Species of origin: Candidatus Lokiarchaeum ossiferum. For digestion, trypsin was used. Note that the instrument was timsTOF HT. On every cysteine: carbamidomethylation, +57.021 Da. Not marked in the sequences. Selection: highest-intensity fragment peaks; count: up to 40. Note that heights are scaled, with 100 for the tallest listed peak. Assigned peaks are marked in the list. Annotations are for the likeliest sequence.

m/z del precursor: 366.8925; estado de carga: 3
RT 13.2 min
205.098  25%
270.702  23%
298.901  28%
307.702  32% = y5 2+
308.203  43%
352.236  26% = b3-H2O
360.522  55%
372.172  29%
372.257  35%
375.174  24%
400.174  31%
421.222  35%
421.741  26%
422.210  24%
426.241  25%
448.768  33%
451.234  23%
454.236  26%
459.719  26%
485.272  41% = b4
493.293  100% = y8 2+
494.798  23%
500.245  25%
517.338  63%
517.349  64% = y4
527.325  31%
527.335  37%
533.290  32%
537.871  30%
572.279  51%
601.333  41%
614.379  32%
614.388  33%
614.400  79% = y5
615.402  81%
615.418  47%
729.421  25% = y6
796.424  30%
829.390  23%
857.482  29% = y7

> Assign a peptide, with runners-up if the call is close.
LKQDPTIRK
Certainty: 0.99
Other candidates: none in contention

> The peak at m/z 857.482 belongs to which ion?
Ion y7 is the peak at m/z 857.482: the last 7 residues (QDPTIRK), charge 1+.